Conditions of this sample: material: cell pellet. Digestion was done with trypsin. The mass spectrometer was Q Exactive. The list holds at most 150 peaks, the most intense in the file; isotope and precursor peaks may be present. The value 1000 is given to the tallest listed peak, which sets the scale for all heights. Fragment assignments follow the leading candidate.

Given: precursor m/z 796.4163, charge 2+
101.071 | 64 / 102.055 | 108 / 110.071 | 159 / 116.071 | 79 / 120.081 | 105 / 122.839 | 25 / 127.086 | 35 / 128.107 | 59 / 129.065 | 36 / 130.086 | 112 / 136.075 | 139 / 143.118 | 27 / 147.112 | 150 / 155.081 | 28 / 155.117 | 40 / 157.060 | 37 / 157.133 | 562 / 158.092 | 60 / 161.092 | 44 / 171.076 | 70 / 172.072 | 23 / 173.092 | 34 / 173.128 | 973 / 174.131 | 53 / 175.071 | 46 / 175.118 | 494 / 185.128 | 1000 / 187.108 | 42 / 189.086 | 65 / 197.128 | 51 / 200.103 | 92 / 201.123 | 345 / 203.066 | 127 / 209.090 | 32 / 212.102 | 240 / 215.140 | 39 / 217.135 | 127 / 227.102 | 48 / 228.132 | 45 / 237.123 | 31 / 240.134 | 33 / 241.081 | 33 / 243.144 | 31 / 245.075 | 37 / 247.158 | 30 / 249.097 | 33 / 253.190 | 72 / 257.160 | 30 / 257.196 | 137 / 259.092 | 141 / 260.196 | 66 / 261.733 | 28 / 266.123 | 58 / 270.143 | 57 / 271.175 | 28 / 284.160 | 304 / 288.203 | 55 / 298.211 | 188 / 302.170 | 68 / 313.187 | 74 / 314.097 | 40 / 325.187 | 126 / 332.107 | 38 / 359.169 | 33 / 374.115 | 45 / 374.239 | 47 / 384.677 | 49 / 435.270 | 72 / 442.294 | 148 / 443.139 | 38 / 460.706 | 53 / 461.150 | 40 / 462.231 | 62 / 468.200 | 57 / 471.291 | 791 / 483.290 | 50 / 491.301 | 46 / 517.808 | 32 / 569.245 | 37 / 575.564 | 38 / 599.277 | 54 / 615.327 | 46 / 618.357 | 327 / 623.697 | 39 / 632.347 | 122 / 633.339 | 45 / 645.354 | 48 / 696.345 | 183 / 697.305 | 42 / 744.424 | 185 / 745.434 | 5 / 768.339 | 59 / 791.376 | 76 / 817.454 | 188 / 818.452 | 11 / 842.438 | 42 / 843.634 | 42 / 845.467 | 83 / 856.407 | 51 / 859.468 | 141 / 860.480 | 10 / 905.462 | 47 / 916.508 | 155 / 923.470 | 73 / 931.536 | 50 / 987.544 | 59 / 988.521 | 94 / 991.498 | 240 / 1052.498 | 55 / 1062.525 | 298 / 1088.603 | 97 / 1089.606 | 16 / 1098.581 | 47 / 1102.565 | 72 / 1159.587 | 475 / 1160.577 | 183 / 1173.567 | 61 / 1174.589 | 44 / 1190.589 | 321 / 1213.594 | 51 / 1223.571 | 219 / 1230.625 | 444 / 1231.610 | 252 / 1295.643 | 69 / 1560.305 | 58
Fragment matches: y1 175.118 | y2 288.203 | y3 435.270 | y5 696.345 | y7 923.470 | y10 1223.571 | b2 185.128 | b3 298.211 | y1-NH3 158.092 | y2-NH3 271.175 | y5-CH4SO 632.347 | y6-CH4SO 745.434 | y7-CH4SO 859.468 | y8-CH4SO 988.521 | y9-CH4SO 1102.565 | y10-CH4SO 1159.587 | y11-CH4SO 1230.625 | a2 157.133 | internal-ALAG 313.187 | imm(E) 102.055 | imm(F) 120.081
First choice: IALAGNENLNM[+15.9949]FIR
Estimated confidence: firm
Molecular formula: C69H114N20O21S
Share of listed intensity explained: 32%
Bonds covered: 8 of 13
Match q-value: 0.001
Source protein: Protein translocase subunit SecA (secA, A0AA87NRB2)
Location: 763-776
Order not fixed by the main ion series: I1-A2, G5-E7, N8-L9, N10-M11